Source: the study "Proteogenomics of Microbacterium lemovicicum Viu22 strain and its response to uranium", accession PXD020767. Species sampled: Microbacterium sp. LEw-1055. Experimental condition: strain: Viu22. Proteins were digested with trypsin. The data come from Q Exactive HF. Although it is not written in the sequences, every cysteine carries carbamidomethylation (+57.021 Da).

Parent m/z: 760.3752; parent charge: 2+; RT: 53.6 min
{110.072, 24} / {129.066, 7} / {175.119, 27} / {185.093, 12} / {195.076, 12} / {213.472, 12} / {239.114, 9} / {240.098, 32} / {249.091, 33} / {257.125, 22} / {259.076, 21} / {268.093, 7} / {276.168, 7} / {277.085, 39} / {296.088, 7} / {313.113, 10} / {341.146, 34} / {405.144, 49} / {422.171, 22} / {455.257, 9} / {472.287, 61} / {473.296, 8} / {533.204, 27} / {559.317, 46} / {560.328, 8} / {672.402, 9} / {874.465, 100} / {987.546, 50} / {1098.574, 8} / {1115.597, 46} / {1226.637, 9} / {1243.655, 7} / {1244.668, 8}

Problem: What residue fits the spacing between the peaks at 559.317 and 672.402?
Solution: Subtraction gives 113.085, which matches the residue mass of leucine or isoleucine (L/I) (113.084).

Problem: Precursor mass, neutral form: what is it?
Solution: Take the m/z, subtract 1.00728, multiply what remains by 2, and you get 1518.736 Da.

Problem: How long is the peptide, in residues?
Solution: Its length is 13 residues.

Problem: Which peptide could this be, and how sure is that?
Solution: M(ox)EQQIDSLSPVTR, probability 99%

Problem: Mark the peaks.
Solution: y8+ at 874.465, y4+ at 472.287, y9+ at 987.546, b3+ at 405.144, y5+ at 559.317, y10+ at 1115.597, b2+ at 277.085, b3-CH4SO+ at 341.146, a2+ at 249.091, y1+ at 175.119, b4+ at 533.204, int QQ at 257.125, b2-H2O+ at 259.076, int SP at 185.093, y6+ at 672.402, y11-NH3+ at 1226.637, y4-NH3+ at 455.257, y10-NH3+ at 1098.574, y11+ isotope at 1244.668, y2+ at 276.168, y11+ at 1243.655

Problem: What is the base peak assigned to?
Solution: The peak at m/z 874.465 belongs to y8+, i.e. the last 8 residues (DSLSPVTR), charge 1+.